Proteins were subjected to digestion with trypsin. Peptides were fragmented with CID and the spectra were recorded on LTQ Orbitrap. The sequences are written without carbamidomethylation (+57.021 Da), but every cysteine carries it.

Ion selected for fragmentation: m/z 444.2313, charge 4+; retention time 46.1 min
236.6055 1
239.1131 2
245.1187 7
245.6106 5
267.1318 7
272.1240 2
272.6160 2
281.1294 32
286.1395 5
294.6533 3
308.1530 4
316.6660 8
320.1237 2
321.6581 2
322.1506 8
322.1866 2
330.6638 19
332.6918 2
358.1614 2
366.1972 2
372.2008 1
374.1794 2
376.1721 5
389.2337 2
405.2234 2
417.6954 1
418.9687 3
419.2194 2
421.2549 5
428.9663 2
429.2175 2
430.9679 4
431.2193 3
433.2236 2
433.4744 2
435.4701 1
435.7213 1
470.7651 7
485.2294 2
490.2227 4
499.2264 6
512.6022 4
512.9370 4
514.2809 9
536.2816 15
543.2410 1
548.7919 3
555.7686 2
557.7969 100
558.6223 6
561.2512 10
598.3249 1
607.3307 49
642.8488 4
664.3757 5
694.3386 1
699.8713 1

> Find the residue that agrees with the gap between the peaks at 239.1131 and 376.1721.
For a gap of 137.0590, the match is histidine (H), with residue mass 137.0589.

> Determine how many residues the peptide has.
15 residues long.

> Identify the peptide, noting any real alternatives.
THHNAVSSYIKDVFR
Posterior probability: 0.99
Competing matches: none

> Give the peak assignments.
557.7969 y9++
607.3307 y10++
281.1294 b5++
330.6638 b6++
536.2816 y4
561.2512 b5
514.2809 y8++
322.1506 b6-NH3++
470.7651 y7++
499.2264 b9++
421.2549 y3
376.1721 b3
245.6106 b4++
664.3757 y5
512.9370 y13+++ M+1
642.8488 y11++
512.6022 y13+++
548.7919 y9-H2O++
418.9687 y14++++
272.6160 b5-NH3++
332.6918 y5++
358.1614 b3-H2O
272.1240 b5-H2O++
321.6581 b6-H2O++
389.2337 y6++
239.1131 b2
374.1794 b7++
419.2194 y14++++ M+1
322.1866 y2
555.7686 b10++
405.2234 y10+++
236.6055 b4-H2O++
598.3249 y10-H2O++
372.2008 y9+++
417.6954 b8++
543.2410 b5-H2O
699.8713 y12++